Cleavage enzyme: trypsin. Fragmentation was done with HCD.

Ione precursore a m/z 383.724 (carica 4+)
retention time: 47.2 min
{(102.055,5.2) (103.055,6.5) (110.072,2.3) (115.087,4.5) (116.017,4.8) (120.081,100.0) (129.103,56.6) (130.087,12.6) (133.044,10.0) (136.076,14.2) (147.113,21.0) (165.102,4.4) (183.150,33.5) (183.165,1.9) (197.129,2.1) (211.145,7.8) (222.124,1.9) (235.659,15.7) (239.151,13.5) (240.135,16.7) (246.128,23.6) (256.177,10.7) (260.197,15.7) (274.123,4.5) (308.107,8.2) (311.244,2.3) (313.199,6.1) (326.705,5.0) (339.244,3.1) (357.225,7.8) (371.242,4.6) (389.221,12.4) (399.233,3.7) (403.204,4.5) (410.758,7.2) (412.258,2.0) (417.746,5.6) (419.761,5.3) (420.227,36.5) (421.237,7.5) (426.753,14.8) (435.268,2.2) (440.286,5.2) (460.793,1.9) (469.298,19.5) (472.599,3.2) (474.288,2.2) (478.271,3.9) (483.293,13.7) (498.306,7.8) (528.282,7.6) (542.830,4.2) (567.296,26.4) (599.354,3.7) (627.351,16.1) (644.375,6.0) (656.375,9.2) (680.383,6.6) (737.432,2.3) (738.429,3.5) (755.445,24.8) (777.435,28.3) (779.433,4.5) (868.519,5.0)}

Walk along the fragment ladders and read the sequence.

Precursor (4+) at m/z 383.724: neutral mass 1530.867 Da.

y ladder, read from the C-terminal end, beginning with water plus a proton (19.018):
y1 147.113: +128.095 = K
y2 260.197: +113.084 = L/I
y3 420.227: +160.030 = C(+57.02)
y4 567.296: +147.069 = F
y5 680.383: +113.087 = L/I
y6 777.435: +97.052 = P
From the last y ion to the intact peptide (MH+): 754.44 = an open gap

b ladder from the N-terminus, baseline proton = 1.007:
b2 256.177: +255.170 = a gap that fits R + V (order open)
b4 498.306: +242.129 = a gap that fits E + L/I, or K + N (order open)
b5 627.351: +129.045 = E
b6 755.445: +128.094 = K

Result: <255.170><242.129>EKPLFC[+57.0215]LK, incomplete where a mass is shown. L is written for L/I.

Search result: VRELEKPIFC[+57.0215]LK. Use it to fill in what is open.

The gap of 255.170 is VR, calculated 255.170.
The gap of 242.129 is EL, calculated 242.127.
Whole peptide: calculated 1530.859 Da, measured 1530.867.

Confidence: firm, 99%
Marked peaks:
F immonium: 120.081
y1-H2O: 129.103
y3: 420.227
PI-CO internal: 183.150
y6: 777.435
y4: 567.296
b6: 755.445
C[+57.0215]L-CO internal: 246.128
y1: 147.113
b5: 627.351
y2: 260.197
b7(2+): 426.753
b8(2+): 483.293
b2-NH3: 239.151
y1-NH3: 130.087
y6(2+): 389.221
b2: 256.177
C(cam) immonium: 133.044
FC[+57.0215] internal: 308.107
PI internal: 211.145
a3: 357.225
b4: 498.306
RELE internal: 528.282
y5: 680.383
b7-H2O(2+): 417.746
E immonium: 102.055
y3-NH3: 403.204
C[+57.0215]L internal: 274.123
y11(3+): 478.271
a5: 599.354
REL internal: 399.233
b6-H2O: 737.432
b8-H2O(2+): 474.288